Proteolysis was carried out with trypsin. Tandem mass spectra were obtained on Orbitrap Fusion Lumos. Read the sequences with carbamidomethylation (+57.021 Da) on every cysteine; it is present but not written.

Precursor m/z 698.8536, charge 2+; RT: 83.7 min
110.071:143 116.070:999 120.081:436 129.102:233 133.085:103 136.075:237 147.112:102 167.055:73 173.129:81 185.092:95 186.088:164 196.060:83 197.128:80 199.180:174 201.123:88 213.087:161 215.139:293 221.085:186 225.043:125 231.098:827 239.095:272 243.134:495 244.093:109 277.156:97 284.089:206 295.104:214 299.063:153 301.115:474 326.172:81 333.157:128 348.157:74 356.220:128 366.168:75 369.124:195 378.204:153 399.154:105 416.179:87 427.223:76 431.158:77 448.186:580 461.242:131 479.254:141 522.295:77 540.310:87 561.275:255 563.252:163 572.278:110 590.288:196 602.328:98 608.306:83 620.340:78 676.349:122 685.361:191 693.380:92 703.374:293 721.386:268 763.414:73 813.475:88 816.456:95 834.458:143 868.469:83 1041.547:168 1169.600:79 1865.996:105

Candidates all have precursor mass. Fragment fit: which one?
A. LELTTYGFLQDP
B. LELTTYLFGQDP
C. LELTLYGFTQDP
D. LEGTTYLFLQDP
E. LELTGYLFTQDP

It is B, LELTTYLFGQDP.

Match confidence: 99%
Fragment annotation: y1 116.07, y2 231.10, int. FGQD 448.19, b2 243.13, int. GQD 301.12, immonium F 120.08, b6-H2O 703.37, a2 215.14, b6 721.39, immonium Y 136.08, int. GQ 186.09, y5 563.25, y2-H2O 213.09, int. TYL 378.20, b7 834.46, int. LTTY 479.25, b3 356.22, int. FGQ 333.16, int. QD 244.09, y4-NH3 399.15, int. YL 277.16, b7-H2O 816.46, a6 693.38, y4 416.18, b5-H2O 540.31, int. TTY 366.17, int. TTY-H2O 348.16